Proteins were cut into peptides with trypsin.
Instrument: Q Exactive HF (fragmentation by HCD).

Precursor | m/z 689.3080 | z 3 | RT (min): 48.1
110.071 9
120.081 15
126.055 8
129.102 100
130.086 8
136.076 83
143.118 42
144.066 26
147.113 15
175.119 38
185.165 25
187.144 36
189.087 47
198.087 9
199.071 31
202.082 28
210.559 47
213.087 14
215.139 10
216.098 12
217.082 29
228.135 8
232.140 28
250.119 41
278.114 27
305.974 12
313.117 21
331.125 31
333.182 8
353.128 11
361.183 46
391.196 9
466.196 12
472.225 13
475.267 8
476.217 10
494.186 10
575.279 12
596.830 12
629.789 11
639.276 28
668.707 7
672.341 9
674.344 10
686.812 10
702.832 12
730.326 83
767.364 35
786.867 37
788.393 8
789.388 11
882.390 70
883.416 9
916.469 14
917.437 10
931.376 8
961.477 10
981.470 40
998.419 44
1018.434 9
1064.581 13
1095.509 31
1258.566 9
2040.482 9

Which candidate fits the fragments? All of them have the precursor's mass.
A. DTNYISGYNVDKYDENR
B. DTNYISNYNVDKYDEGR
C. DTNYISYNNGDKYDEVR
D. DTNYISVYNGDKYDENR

DTNYISNYNVDKYDEGR, candidate B.

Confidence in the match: 0.99
Fragment matches:
| m/z | ion |
|---|---|
| 136.076 | imm. Y |
| 730.326 | y12(2+) |
| 882.390 | y7 |
| 189.087 | a2 |
| 361.183 | y3 |
| 250.119 | internal NY-CO |
| 981.470 | y8 |
| 175.119 | y1 |
| 786.867 | y13(2+) |
| 767.364 | y6 |
| 199.071 | b2-H2O |
| 331.125 | b3 |
| 1095.509 | y9 |
| 217.082 | b2 |
| 202.082 | internal SN |
| 232.140 | y2 |
| 639.276 | y5 |
| 278.114 | internal NY |
| 313.117 | b3-H2O |
| 466.196 | a4 |
| 216.098 | internal TN |
| 629.789 | y10(2+) |
| 494.186 | b4 |
| 686.812 | y11(2+) |
| 476.217 | y4 |
| 1258.566 | y10 |
| 391.196 | internal NYI |
| 198.087 | internal TN-H2O |